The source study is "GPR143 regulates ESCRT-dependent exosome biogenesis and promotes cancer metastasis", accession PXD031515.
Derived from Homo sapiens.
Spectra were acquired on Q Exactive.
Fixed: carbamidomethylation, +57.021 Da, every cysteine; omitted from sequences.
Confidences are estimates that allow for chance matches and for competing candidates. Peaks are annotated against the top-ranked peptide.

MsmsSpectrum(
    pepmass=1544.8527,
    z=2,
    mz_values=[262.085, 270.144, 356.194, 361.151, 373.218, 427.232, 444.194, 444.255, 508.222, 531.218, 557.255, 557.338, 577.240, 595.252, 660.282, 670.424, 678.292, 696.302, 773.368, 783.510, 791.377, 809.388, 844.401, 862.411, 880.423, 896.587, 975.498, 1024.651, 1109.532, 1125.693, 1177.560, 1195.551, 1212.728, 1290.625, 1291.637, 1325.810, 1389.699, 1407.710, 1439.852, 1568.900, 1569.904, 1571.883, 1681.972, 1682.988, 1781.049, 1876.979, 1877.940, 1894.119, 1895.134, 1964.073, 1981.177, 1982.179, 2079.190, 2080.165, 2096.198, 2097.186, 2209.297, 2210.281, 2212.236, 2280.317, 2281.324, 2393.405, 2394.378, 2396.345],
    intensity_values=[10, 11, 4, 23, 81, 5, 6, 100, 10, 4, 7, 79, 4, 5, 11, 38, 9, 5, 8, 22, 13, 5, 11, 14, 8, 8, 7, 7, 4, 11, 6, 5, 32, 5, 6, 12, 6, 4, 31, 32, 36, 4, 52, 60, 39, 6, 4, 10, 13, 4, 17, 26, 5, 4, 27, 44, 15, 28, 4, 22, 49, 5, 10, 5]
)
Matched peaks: 262.085 is b2, 270.144 is int APT, 356.194 is y3-NH3, 361.151 is b3, 373.218 is y3, 427.232 is y4-NH3, 444.255 is y4, 508.222 is b4, 557.338 is y5, 577.240 is b5-H2O, 595.252 is b5, 670.424 is y6, 678.292 is b6-H2O, 696.302 is b6, 783.510 is y7, 791.377 is b7-H2O, 809.388 is b7, 862.411 is b8-H2O, 880.423 is b8, 896.587 is y8, 975.498 is b9-H2O, 1024.651 is y9, 1125.693 is y10, 1177.560 is b11-H2O, 1195.551 is b11, 1212.728 is y11, 1290.625 is b12-H2O, 1291.637 is b12-H2O 13C, 1325.810 is y12, 1389.699 is b13-H2O, 1407.710 is b13, 1439.852 is y13, 1568.900 is y14, 1569.904 is y14 13C, 1681.972 is y15, 1682.988 is y15 13C, 1781.049 is y16, 1876.979 is b17, 1894.119 is y17, 1895.134 is y17 13C, 1981.177 is y18, 1982.179 is y18 13C, 2079.190 is y19-NH3, 2080.165 is y19-NH3 13C, 2096.198 is y19, 2097.186 is y19 13C, 2209.297 is y20, 2210.281 is y20 13C, 2280.317 is y21, 2281.324 is y21 13C, 2393.405 is y22, 2394.378 is y22 13C
Shortlist:
1) TCVFSTIALDSLVLENLSTQILILAPTR (prob. 0.99)
Mass error: +0.6 ppm
Protein's organism: Homo sapiens
Neutral mass: 3087.691 Da